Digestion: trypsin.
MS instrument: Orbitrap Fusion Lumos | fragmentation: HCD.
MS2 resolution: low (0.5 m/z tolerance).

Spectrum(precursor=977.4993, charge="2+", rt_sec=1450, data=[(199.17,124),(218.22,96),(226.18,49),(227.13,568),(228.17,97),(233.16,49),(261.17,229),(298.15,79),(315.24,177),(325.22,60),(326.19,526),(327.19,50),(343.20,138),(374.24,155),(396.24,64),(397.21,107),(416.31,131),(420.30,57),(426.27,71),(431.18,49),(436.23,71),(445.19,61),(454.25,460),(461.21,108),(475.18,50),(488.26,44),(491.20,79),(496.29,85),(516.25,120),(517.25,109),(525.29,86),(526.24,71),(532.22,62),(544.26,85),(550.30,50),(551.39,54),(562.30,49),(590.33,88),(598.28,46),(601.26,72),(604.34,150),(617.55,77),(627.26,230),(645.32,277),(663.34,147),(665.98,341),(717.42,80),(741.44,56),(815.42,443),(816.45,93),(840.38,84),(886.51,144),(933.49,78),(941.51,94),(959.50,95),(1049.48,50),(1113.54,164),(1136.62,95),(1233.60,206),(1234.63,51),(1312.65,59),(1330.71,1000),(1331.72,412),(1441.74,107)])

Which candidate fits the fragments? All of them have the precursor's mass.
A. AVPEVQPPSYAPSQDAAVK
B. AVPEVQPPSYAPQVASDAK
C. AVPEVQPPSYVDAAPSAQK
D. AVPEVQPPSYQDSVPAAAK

Which one? B, AVPEVQPPSYAPQVASDAK. Matched b and y fragment ions: 12 for A, 16 for B, 12 for C and 12 for D.

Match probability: 99%
Assignments:
  218.22 y2
  315.24 y3-H2O
  397.21 b4
  420.30 y4
  491.20 y5
  496.29 b5
  516.25 y10-H2O^2
  525.29 y10^2
  590.33 y6
  617.55 y12^2
  665.98 y13^2
  815.42 y8
  816.45 y8+i
  886.51 y9
  1049.48 y10
  1136.62 y11
  1233.60 y12
  1234.63 y12+i
  1312.65 y13-H2O
  1330.71 y13
  1331.72 y13+i
  1441.74 y14-NH3